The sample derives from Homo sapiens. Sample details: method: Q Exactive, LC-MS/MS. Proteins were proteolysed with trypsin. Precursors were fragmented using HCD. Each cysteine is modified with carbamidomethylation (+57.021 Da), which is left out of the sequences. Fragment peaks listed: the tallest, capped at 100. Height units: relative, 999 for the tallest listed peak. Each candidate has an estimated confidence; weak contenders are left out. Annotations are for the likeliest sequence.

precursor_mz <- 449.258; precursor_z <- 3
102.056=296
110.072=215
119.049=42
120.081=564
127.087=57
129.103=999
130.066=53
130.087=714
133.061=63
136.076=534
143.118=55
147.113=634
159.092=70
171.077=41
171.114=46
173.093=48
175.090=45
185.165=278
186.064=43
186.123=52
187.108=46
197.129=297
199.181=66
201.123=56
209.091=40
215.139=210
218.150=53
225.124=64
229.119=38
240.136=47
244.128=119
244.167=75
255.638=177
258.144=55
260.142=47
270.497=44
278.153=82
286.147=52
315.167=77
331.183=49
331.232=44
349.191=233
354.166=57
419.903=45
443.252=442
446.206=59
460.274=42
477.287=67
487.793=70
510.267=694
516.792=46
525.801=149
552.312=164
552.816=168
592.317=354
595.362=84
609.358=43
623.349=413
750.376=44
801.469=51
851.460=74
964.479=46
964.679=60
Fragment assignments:
147.113	y1 +K
278.153	y2 +M
349.191	y3 +A
477.287	y4 +K
592.317	y5 +D
487.793	y8 2+ +RLI
552.312	y9 2+ +E
129.103	y1-H2O
130.087	y1-NH3
260.142	y2-H2O
225.124	b2-H2O
354.166	b3-H2O
510.267	b4-H2O
255.638	b4-H2O 2+
623.349	b5-H2O
851.460	b7-H2O
525.801	b9-H2O 2+
102.056	a1
215.139	a2
443.252	precursor-H2O 3+
201.123	int(ID-CO)
229.119	int(ID)
244.128	int(DK)
315.167	int(DKA)
446.206	int(DKAM)
552.816	y9 2+ M+1
Candidate: ELERLIDKAMK [very strong]
Molecular formula: C58H104N16O18S | Calculated mass: 1344.7435 Da | Matched intensity: 65% | Cleavages seen: 7 of 10